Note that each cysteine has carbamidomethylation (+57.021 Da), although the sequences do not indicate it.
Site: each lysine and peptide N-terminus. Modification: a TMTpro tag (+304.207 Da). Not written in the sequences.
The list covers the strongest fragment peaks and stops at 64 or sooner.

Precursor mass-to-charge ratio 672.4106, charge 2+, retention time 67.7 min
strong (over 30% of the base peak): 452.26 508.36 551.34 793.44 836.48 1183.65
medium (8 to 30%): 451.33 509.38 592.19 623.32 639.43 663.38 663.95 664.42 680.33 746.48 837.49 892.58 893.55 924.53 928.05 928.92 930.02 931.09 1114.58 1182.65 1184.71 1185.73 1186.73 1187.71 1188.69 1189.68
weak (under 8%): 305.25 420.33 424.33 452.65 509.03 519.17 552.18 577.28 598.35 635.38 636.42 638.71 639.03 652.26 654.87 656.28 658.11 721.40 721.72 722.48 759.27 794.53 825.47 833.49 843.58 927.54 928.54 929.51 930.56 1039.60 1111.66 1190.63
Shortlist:
- FVIGN(+0.98)GK, 99%
Modified residues: deamidation on N5
Calculated monoisotopic mass: 1342.8106 Da
Share of listed intensity explained: 47%
Species: Homo sapiens
Neutral mass: 1342.807 Da
Residues the ladder does not order: none
Fragment annotation: 451.33 is y1; 508.36 is y2; 623.32 is y3; 680.33 is y4; 793.44 is y5; 892.58 is y6; 452.26 is b1; 551.34 is b2; 664.42 is b3; 721.40 is b4; 836.48 is b5; 424.33 is a1; 552.18 is b2 isotope; 794.53 is y5 isotope; 837.49 is b5 isotope

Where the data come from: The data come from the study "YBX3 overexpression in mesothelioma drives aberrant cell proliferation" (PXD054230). Organism: Homo sapiens. Sample conditions: material: cultured cells; mixed conditions: mesothelioma patient-derived cell lines 7T, 8T, 13T and healthy primary control cells. Digested with trypsin. Fragmentation by CID; spectra measured on Orbitrap Fusion Lumos. The fragment scans are low resolution (about ±0.5 m/z).